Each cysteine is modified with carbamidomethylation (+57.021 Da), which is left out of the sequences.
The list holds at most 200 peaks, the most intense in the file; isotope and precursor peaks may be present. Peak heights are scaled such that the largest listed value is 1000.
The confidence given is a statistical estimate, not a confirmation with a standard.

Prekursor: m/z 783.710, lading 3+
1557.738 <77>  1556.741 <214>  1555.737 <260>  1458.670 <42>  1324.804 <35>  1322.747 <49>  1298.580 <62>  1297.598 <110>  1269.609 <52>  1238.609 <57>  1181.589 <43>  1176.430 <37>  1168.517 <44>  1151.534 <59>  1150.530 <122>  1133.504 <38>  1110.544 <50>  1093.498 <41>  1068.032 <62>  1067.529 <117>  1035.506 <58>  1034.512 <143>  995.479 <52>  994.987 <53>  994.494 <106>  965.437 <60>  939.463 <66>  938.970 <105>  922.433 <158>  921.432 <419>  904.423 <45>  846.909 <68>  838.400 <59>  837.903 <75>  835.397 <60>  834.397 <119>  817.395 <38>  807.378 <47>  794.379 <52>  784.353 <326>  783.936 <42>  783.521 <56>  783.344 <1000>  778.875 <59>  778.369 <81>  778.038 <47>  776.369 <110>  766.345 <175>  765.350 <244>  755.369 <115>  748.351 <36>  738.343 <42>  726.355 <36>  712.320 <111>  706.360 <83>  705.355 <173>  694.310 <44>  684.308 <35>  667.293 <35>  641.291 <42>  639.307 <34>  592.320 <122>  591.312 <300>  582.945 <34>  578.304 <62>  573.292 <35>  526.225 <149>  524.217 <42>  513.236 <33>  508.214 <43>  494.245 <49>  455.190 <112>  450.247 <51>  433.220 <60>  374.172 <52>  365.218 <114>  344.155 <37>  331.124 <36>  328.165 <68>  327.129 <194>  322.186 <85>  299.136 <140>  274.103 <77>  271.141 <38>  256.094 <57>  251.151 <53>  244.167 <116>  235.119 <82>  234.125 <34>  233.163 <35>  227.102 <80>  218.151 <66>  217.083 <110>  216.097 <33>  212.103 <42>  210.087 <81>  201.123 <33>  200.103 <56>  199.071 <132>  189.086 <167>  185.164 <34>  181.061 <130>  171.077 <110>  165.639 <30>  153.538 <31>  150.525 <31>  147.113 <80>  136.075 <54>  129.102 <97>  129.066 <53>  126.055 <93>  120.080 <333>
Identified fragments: -
ID: not identified

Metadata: The study covers Legionella pneumophila subsp. pneumophila and Legionella pneumophila subsp. pneumophila str. Philadelphia 1. Recorded for this sample: strain: Philadelphia 1 (ATCC 33152); extract: StrepXT affinity purification, SDS-PAGE gel band. The protease here was trypsin. The peptides were measured on Orbitrap Exploris 240.